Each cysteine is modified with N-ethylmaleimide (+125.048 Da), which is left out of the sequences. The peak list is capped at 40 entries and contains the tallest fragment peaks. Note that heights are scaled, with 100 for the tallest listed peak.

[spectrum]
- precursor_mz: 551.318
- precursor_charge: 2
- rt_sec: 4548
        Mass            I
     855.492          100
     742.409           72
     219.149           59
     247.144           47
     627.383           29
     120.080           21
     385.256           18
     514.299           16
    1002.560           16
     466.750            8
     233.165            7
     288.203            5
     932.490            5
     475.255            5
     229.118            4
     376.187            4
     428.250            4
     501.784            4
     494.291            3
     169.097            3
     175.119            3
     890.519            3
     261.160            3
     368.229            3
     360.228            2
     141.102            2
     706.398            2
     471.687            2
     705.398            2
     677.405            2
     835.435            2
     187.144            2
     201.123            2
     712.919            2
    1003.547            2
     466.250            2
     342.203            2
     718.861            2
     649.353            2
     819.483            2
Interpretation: VFIDLEPLR (confidence 0.99)
Modified residues: none | Explained intensity: 90% | Cleavages seen: 8 of 8 | Observed mass: 1100.621 Da
Explained peaks:
ion	m/z
y7	855.49
y6	742.41
a2	219.15
b2	247.14
y5	627.38
imm. F	120.08
y3	385.26
y4	514.30
y8	1002.56
FI-CO internal	233.17
y2	288.20
b4	475.26
ID internal	229.12
FID internal	376.19
y7^2+	428.25
y8^2+	501.78
y1	175.12
FI internal	261.16
y3-NH3	368.23
b3	360.23
ID-CO internal	201.12
IDL internal	342.20

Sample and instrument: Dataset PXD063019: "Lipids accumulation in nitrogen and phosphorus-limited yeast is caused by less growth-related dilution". The study covers Yarrowia lipolytica and Rhodotorula toruloides. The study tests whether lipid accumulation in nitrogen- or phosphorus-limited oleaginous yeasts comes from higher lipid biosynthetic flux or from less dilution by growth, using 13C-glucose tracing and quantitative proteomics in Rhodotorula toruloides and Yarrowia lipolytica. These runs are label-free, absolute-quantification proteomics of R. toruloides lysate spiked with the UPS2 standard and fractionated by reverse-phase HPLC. Proteins were digested with trypsin. Fragmentation mode: HCD.